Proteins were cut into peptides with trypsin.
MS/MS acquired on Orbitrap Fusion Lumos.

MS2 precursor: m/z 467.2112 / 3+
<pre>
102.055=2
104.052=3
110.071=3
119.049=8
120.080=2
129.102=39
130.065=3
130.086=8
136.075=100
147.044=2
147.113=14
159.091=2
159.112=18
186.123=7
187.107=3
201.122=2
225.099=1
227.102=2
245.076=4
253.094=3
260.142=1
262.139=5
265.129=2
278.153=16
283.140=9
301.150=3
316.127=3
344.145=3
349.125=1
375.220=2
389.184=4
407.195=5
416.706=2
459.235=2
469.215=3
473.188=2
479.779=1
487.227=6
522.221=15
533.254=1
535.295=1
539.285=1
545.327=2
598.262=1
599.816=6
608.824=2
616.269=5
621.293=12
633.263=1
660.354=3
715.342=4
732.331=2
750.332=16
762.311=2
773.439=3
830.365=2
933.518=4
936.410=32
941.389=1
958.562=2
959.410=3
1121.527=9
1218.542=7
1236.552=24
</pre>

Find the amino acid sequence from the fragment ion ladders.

The precursor has m/z 467.2112 and charge 3+, which gives a neutral mass of 1398.612 Da.

Start at 19.018 (water plus a proton) and follow the y series from the C-terminus:
y1 147.113: +128.095 = K
y2 278.153: +131.040 = M
y3 407.195: +129.042 = E
y4 522.221: +115.026 = D
y5 621.293: +99.072 = V
y6 750.332: +129.039 = E
y7 936.410: +186.078 = W
y9 1121.527: +185.117 = a gap, perhaps G + K
y10 1236.552: +115.025 = D
Whole peptide (MH+) minus the last y ion: 163.07 = Y

These singly charged ions give only part of the sequence: YD[gap 185.117]WEVDEMK.

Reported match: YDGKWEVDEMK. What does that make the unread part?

185.117 Da is GK, whose residues add up to 185.116.
Calculated mass 1398.613 Da; observed 1398.612 Da.

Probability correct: 99%
Matched peaks: Y immonium = 136.075, y1-H2O = 129.102, y7 = 936.410, y10 = 1236.552, y6 = 750.332, y2 = 278.153, y4 = 522.221, y1 = 147.113, y5 = 621.293, y9 = 1121.527, y1-NH3 = 130.086, y10-H2O = 1218.542, int. GK = 186.123, int. DGKW = 487.227, y3 = 407.195, y3-H2O = 389.184, int. DE = 245.076, int. WE = 316.127, int. DGK = 301.150, M immonium = 104.052, int. EVD = 344.145, E immonium = 102.055, W immonium = 159.091, b6-NH3 = 762.311, int. EVDE = 473.188, y2-H2O = 260.142, b5-NH3 = 633.263